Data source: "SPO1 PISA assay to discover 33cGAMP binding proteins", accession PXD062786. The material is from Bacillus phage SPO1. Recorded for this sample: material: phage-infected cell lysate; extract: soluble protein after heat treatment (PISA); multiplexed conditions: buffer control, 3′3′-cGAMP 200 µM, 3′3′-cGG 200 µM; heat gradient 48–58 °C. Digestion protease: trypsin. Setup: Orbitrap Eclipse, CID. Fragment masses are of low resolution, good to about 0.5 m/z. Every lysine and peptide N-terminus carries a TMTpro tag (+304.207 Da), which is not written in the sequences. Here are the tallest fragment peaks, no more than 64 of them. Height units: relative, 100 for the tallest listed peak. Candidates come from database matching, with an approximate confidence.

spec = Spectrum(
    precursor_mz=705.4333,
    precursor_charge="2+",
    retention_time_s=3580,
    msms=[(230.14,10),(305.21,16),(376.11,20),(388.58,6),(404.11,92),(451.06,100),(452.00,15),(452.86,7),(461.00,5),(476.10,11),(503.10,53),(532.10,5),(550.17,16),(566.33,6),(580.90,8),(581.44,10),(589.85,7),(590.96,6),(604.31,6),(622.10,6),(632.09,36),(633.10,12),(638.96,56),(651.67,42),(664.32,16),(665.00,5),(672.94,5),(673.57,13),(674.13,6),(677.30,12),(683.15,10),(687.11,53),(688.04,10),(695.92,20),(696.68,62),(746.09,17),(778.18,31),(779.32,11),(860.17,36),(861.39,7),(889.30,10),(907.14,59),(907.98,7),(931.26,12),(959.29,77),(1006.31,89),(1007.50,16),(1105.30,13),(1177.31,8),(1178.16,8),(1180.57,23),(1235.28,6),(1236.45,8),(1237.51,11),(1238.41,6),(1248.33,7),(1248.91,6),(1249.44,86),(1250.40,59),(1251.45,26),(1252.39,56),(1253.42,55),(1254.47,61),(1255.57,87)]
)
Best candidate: VVENNVK
Match confidence: 99%
Could also be: n/a
Theoretical neutral mass: 1408.8535 Da
Precursor error: -1.0 ppm
Share of listed intensity explained: 44%
Cleavages seen: 6 of 6
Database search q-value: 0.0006
Precursor neutral mass: 1408.852 Da
Peak annotations:
ion	m/z
y1	451.06
b1	404.11
y6	1006.31
b6	959.29
y5	907.14
b2	503.10
b5	860.17
b3	632.09
y4	778.18
a1	376.11
b4	746.09
y6 13C	1007.50
y2	550.17
y3	664.32
y1 13C	452.00
b3 13C	633.10
a6	931.26
y4 13C	779.32
y5-18	889.30
y5 13C	907.98
y2-18	532.10